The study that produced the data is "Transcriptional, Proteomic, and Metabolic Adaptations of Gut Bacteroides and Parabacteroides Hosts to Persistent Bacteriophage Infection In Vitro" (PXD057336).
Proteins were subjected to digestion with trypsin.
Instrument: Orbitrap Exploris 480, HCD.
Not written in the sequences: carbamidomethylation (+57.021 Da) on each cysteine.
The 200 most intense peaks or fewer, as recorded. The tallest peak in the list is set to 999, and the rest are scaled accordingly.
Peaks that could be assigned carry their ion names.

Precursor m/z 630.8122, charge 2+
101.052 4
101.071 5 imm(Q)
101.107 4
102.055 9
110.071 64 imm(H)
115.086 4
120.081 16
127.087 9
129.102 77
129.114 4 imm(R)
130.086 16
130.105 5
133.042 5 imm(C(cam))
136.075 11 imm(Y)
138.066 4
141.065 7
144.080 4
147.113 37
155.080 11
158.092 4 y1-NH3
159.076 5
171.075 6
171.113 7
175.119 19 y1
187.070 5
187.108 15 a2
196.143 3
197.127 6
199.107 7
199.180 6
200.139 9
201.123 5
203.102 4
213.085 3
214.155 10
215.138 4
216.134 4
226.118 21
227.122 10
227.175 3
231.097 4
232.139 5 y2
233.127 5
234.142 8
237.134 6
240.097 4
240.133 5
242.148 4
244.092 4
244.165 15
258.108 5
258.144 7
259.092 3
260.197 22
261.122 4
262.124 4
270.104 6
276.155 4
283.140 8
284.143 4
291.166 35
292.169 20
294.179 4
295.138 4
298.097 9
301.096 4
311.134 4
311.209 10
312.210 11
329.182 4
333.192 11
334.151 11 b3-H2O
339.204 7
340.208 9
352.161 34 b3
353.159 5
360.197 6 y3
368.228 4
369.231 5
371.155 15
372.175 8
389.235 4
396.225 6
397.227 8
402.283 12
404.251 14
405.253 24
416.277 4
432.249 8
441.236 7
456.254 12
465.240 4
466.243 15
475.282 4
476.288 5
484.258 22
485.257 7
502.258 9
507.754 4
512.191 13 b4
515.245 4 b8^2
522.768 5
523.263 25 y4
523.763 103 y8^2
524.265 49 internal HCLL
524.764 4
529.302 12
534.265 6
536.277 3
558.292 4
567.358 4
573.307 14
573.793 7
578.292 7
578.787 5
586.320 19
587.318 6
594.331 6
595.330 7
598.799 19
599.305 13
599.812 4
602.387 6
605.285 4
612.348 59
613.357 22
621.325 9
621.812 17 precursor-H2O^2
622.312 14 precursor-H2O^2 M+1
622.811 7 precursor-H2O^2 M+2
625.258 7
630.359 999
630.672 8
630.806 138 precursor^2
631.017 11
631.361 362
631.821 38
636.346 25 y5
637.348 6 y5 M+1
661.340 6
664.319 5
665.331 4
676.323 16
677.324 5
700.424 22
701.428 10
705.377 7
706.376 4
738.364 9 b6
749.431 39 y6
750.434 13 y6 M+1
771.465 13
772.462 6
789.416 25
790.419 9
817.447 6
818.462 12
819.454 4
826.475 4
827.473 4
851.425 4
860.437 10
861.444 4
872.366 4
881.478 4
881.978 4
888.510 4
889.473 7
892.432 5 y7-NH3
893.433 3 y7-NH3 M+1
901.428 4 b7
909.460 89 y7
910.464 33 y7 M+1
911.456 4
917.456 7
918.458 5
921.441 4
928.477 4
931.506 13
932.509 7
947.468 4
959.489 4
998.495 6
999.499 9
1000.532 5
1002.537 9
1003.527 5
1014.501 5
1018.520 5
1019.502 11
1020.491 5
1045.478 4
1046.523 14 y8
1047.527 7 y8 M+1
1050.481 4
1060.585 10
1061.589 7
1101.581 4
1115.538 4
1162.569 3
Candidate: DVHCLLYQGR [very strong, 99%]
Chemical formula: C54H85N17O16S; Monoisotopic mass: 1259.6081 Da; Cleavages seen: 8 of 9; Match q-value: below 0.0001; Measured neutral mass: 1259.610 Da; Order taken from the database: D1-V2